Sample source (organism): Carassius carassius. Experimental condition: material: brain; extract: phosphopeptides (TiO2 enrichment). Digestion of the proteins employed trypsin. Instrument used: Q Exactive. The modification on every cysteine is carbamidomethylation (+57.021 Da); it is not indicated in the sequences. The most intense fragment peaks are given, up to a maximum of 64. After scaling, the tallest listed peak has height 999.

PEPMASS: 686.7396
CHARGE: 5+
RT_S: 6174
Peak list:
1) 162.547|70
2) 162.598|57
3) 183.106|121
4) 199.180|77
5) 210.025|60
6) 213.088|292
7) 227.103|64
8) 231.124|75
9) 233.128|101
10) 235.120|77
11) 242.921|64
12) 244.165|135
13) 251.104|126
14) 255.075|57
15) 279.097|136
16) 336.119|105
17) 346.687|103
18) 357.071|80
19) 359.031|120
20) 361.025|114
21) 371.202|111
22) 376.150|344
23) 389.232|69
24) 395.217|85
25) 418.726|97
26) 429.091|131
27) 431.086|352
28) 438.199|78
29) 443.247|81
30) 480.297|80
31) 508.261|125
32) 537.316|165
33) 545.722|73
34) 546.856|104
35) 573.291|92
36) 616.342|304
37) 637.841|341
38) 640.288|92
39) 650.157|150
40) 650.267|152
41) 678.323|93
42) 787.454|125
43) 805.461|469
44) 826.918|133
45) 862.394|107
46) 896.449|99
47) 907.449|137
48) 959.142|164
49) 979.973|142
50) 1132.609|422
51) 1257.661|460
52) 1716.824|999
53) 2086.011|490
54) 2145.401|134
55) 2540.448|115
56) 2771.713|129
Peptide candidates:
#1 KHTLPDLPYDYGALEPHICAEIM[Oxidation]QLHHSK - 90%
Precursor mass error: -0.9 ppm; Explained intensity: 30%; Cleavages seen: 8 of 28; Order not shown by the fragments: K1-L4, P5-D6, P8-A13, L14-E15, P16-I22, M23-L25, H27-K29
Peak identities:
mz,ion
336.12,internal DYG
346.69,b6(2+)
371.20,y3
376.15,internal PYD
443.25,b8-NH3(2+)
480.30,b4
508.26,y4
787.45,b7-H2O
805.46,b7
896.45,y7
979.97,y16(2+)
1716.82,y14